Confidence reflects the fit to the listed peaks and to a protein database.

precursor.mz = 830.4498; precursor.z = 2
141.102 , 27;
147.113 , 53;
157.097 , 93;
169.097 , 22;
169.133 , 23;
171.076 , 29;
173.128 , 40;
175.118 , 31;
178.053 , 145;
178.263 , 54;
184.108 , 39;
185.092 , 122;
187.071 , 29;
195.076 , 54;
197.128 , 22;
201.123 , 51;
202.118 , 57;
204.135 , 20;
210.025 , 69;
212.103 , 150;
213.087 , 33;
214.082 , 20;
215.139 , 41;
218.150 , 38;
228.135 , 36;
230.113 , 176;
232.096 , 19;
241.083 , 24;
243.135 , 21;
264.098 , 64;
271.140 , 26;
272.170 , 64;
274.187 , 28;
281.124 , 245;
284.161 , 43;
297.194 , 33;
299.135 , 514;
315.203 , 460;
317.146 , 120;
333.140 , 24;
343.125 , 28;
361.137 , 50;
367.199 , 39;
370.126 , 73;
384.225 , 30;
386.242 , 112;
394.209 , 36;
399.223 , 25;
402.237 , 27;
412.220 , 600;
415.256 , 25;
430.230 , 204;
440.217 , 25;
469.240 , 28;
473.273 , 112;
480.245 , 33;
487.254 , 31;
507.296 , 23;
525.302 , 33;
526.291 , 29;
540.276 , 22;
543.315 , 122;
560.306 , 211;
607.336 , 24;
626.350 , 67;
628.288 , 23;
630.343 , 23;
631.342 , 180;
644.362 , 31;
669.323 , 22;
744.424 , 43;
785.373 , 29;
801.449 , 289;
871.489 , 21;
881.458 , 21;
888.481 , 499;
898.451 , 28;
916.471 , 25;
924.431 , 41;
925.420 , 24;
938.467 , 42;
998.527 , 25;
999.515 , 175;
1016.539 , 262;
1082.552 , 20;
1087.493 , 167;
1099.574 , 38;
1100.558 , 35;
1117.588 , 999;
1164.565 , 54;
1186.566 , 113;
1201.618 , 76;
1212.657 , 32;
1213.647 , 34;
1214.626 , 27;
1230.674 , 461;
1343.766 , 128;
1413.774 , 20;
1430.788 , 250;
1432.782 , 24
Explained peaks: 147.113: y(1), 218.150: y(2), 315.203: y(3), 386.242: y(4), 473.273: y(5), 560.306: y(6), 631.342: y(7), 744.424: y(8), 801.449: y(9), 888.481: y(10), 1016.539: y(11), 1117.588: y(12), 1230.674: y(13), 1343.766: y(14), 1430.788: y(15), 230.113: b(2), 317.146: b(3), 430.230: b(4), 543.315: b(5), 644.362: b(6), 916.471: b(9), 201.123: y(2)-NH3, 297.194: y(3)-H2O, 998.527: y(11)-H2O, 999.515: y(11)-NH3, 1099.574: y(12)-H2O, 1100.558: y(12)-NH3, 1212.657: y(13)-H2O, 1213.647: y(13)-NH3, 1413.774: y(15)-NH3, 212.103: b(2)-H2O, 299.135: b(3)-H2O, 412.220: b(4)-H2O, 525.302: b(5)-H2O, 626.350: b(6)-H2O, 202.118: a(2), 402.237: a(4), 141.102: internal-AP-CO, 169.097: internal-AP, 197.128: internal-LT-H2O, 215.139: internal-LT, 415.256: internal-TSLL
ID: (cam)-ATSLLTQSGLASSAPAK, probability 65%; or another sequence or form, probability 35%

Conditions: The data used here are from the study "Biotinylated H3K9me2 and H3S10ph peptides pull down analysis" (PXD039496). The sample material stems from Mus musculus. Conditions of this sample: strain: EGFP-SSC cell line; material: spermatogonial stem cell lysate; treatment: H3K9me2 peptide bait; time: 48 h differentiation co-culture; extract: biotin-streptavidin peptide pull-down, on-bead digest. Proteins were cut into peptides with trypsin. Data acquired on Orbitrap Fusion Lumos. These are deconvoluted peaks, so an ion of higher charge, the precursor included, can appear at its 1+ m/z.